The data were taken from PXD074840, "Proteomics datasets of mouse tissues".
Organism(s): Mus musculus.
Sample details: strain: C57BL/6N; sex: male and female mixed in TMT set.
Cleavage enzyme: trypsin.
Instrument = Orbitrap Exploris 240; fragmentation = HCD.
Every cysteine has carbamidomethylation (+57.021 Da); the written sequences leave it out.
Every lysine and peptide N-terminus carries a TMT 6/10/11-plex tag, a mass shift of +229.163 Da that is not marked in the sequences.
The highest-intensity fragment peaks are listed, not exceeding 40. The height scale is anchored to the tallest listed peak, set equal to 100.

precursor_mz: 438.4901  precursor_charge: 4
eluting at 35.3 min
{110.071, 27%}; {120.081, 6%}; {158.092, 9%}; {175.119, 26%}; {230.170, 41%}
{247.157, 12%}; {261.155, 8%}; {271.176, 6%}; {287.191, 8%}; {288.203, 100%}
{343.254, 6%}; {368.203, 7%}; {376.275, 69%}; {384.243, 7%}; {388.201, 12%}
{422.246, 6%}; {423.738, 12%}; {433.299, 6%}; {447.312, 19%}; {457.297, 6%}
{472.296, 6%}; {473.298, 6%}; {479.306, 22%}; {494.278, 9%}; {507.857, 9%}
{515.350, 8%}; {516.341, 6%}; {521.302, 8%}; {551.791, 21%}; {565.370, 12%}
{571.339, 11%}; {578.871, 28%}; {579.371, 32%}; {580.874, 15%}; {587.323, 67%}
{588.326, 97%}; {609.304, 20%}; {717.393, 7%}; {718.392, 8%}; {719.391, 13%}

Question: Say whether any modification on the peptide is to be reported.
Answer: None to report.

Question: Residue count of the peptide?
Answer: It contains 11 residues.

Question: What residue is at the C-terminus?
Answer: Lysine [K].

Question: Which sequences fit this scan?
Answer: REEMVLDDSAK
Certainty: almost certain, 99%

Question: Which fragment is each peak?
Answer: 230.170 (tag ion); 376.275 (y(1)); 388.201 (b(4)^2); 447.312 (y(2)); 494.278 (b(6)^2); 551.791 (b(7)^2); 609.304 (b(8)^2)